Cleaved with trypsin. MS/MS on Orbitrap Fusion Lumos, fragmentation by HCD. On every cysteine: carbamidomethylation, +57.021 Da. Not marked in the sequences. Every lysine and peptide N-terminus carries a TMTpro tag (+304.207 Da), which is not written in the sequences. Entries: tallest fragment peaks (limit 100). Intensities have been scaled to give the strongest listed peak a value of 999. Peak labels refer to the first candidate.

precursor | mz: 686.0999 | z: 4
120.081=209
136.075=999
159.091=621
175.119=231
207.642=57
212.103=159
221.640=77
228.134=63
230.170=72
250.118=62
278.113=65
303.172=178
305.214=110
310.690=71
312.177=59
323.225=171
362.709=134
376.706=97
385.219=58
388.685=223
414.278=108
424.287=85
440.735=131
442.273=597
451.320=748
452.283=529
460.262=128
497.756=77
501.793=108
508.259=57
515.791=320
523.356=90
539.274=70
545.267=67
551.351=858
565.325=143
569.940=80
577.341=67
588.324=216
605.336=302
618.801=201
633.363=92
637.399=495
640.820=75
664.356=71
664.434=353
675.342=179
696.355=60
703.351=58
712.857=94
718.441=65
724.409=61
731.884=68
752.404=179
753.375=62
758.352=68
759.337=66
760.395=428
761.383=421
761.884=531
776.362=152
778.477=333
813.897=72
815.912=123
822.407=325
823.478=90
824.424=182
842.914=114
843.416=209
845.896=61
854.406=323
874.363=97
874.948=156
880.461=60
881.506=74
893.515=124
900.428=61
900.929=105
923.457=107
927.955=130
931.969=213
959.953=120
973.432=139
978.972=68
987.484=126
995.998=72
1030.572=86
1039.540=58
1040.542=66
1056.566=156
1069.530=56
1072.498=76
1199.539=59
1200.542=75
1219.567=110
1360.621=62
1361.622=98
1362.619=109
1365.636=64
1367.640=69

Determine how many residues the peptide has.
A total of 17 residues.

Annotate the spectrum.
120.08 is immonium F, 159.09 is immonium W, 305.21 is cleaved tag, 310.69 is y2-NH3++, 451.32 is y1, 515.79 is b6++, 565.33 is b7++, 569.94 is b12+++, 633.36 is b3, 637.40 is y2, 696.36 is b9++, 753.38 is b10++, 823.48 is y3, 845.90 is b12-NH3++, 854.41 is b12++, 893.52 is b5, 959.95 is b14++, 1030.57 is b6

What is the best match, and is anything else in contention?
RGDFIHVM[Oxidation]DNSDPNWWK
Assignment confidence: firm, 99%
Alternatives: none close

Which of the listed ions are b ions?
b3, b5, b6, b7, b9, b10, b12 and b14.

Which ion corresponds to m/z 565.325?
For m/z 565.325, the assignment is b7++: the first 7 residues (RGDFIHV), charge 2+.

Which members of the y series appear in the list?
y1, y2 and y3.

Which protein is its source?
Growth factor receptor-bound protein 2 (GRB2, P62993), residues 179 to 195.